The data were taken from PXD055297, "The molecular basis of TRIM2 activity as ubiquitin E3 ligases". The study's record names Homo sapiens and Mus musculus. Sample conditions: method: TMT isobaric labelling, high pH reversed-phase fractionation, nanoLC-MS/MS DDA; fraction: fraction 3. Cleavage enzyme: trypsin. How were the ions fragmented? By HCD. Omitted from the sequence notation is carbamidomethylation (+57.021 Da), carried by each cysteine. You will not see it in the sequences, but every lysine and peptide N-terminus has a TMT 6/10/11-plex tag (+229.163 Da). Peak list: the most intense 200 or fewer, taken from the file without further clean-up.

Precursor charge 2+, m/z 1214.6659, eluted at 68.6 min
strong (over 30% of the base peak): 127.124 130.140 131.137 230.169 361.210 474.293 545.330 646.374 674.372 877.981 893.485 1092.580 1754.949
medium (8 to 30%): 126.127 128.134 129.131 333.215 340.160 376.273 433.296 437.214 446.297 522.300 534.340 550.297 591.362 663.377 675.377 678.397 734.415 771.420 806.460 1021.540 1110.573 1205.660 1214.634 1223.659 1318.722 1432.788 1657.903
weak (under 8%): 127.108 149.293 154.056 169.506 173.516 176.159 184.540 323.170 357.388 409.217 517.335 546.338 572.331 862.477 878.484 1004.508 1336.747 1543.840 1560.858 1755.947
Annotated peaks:
376.273  y1
433.296  y2
534.340  y3
591.362  y4
678.397  y5
806.460  y6
893.485  y7
1021.540  y8
1092.580  y9
1205.660  y10
1432.788  y12
1560.858  y13
1657.903  y14
1754.949  y15
877.981  y15(2+)
361.210  b1
474.293  b2
545.330  b3
674.372  b4
771.420  b5
1110.573  b8
1223.659  b9
1336.747  b10
1004.508  y8-NH3
1318.722  b10-H2O
333.215  a1
446.297  a2
517.335  a3
646.374  a4
323.170  int PPQ
340.160  int PQN
437.214  int PPQN
550.297  int PPQNL
663.377  int PPQNLI
230.169  cleaved tag
126.127  reporter
127.124  reporter
128.134  reporter
129.131  reporter
130.140  reporter
131.137  reporter
546.338  b3 iso1
675.377  b4 iso1
878.484  y15(2+) iso1
1755.947  y15 iso1
Call: MLAEPPQNLIAQSQSGTGK, almost certain, 99%
PTMs: only the fixed ones
Elemental formula: C99[13C]8H180N26[15N]2O33S
Error: -1.0 ppm
Intensity explained: 91%
Bonds covered: 18 of 18
Specificity: one end was not made by the enzyme